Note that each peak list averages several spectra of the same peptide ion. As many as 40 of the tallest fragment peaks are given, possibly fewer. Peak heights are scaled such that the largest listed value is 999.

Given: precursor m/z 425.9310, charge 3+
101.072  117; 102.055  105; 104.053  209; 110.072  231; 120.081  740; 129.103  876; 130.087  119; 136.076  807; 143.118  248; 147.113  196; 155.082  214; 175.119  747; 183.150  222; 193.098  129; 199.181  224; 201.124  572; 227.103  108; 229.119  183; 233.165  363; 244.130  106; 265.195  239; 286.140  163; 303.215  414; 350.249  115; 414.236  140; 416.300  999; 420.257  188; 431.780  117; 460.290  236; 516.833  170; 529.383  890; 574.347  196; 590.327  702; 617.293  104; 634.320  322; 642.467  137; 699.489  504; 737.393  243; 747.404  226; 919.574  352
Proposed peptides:
#1 KDLGYGLLLKR: 99%
Mods: none | Molecular formula: C59H102N16O15 | Theoretical neutral mass: 1274.7711 Da | Protein match: Cytochrome bd-I ubiquinol oxidase subunit 1 (cydA, P0ABJ9) | Protein positions: 349-359 | Species: Escherichia coli | Stretches of unproven order: none
Ion assignments:
416.300 → y3
529.383 → y4
136.076 → imm. Y
175.119 → y1
201.124 → internal-DL-CO
699.489 → y6
303.215 → y2
919.574 → y8
634.320 → b6
265.195 → y4^2
460.290 → y8^2
747.404 → b7
574.347 → y10^2
420.257 → precursor-NH3^3
229.119 → internal-DL
516.833 → y9^2
286.140 → internal-DLG
414.236 → b4
642.467 → y5
431.780 → y7^2
350.249 → y6^2
227.103 → b2-NH3
244.130 → b2
617.293 → b6-NH3

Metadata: Material from Escherichia coli was analysed. How were the ions fragmented? By HCD.